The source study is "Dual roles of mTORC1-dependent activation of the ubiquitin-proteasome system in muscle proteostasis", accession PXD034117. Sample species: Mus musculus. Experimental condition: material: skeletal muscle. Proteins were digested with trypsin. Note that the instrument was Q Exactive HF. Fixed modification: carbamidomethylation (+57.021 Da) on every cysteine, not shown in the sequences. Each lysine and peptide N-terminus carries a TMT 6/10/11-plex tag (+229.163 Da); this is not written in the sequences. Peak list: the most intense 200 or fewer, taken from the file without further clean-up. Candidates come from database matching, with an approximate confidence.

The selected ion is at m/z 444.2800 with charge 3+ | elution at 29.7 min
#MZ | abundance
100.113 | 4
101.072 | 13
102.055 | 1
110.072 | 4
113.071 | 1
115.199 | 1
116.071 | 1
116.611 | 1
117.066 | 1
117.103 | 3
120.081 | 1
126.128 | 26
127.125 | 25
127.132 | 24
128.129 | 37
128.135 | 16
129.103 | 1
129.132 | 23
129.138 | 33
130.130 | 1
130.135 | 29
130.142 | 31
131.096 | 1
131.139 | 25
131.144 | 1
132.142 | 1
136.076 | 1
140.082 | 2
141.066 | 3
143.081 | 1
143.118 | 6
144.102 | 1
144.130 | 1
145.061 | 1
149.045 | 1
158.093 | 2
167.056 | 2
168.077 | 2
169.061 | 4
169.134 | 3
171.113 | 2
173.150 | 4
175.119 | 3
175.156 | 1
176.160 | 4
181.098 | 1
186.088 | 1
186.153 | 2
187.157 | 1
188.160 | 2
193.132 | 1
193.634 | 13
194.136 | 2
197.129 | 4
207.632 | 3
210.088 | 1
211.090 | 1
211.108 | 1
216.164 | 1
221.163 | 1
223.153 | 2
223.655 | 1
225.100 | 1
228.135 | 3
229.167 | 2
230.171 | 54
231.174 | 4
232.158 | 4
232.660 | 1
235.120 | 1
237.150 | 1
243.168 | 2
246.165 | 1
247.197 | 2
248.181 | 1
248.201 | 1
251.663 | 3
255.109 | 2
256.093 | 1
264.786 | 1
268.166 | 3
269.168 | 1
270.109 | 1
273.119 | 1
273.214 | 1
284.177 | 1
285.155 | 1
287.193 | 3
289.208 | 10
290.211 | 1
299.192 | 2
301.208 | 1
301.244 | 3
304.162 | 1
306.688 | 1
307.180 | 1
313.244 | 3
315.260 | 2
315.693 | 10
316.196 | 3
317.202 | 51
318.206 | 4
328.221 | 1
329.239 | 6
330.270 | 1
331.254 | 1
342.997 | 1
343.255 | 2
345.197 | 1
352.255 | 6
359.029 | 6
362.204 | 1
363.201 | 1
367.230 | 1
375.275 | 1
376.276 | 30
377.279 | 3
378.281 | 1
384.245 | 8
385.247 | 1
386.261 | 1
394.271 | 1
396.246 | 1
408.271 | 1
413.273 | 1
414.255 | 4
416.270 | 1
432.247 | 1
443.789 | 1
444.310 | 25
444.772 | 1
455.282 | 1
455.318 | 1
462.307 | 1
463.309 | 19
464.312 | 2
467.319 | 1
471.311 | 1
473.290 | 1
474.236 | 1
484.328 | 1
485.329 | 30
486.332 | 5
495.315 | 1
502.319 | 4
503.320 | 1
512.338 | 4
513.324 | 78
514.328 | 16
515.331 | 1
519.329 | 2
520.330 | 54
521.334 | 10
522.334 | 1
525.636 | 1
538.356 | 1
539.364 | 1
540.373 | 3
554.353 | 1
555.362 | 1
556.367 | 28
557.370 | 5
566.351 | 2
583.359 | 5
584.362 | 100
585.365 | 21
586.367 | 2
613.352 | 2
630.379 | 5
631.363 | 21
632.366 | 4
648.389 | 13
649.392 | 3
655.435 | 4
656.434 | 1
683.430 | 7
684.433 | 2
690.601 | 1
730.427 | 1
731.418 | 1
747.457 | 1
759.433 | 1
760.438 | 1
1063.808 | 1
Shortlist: {"SPVAVQGSK": "90%"}
Mods: only the fixed ones
Precursor mass error: +12.0 ppm
Organism: Mus musculus
Precursor neutral mass: 1329.818 Da
Stretches of unproven order: none
What each peak is: 376.276 is y1+, 463.309 is y2+, 232.158 is y2++, 520.330 is y3+, 648.389 is y4+, 747.457 is y5+, 317.202 is b1+, 414.255 is b2+, 513.324 is b3+, 584.362 is b4+, 683.430 is b5+, 223.153 is y2-H2O++, 502.319 is y3-H2O+, 251.663 is y3-H2O++, 630.379 is y4-H2O+, 631.363 is y4-NH3+, 315.693 is y4-H2O++, 730.427 is y5-NH3+, 396.246 is b2-H2O+, 495.315 is b3-H2O+, 566.351 is b4-H2O+, 289.208 is a1+, 386.261 is a2+, 485.329 is a3+, 556.367 is a4+, 655.435 is a5+, 117.066 is int. GS-CO, 143.118 is int. VA-CO, 145.061 is int. GS, 158.093 is int. QG-CO, 169.134 is int. PV-CO, 171.113 is int. VA, 186.088 is int. QG, 197.129 is int. PV, 228.135 is int. VQ, 255.109 is int. QGS-H2O, 268.166 is int. PVA, 273.119 is int. QGS, 285.155 is int. VQG, 101.072 is immonium Q, 230.171 is intact tag, 126.128 is tag reporter, 127.125 is tag reporter, 127.132 is tag reporter, 128.129 is tag reporter, 128.135 is tag reporter, 129.132 is tag reporter, 129.138 is tag reporter, 130.130 is tag reporter, 130.135 is tag reporter, 130.142 is tag reporter, 131.139 is tag reporter, 131.144 is tag reporter, 132.142 is tag reporter 13C, 223.655 is y2-H2O++ 13C, 231.174 is intact tag 13C, 232.660 is y2++ 13C, 269.168 is int. PVA 13C, 290.211 is a1+ 13C, 316.196 is y4-H2O++ 13C, 318.206 is b1+ 13C, 377.279 is y1+ 13C, 378.281 is y1+ 13C2, 464.312 is y2+ 13C, 486.332 is a3+ 13C, 503.320 is y3-H2O+ 13C, 514.328 is b3+ 13C, 515.331 is b3+ 13C2, 521.334 is y3+ 13C, 522.334 is y3+ 13C2, 557.370 is a4+ 13C, 585.365 is b4+ 13C, 586.367 is b4+ 13C2, 632.366 is y4-NH3+ 13C, 649.392 is y4+ 13C, 656.434 is a5+ 13C, 684.433 is b5+ 13C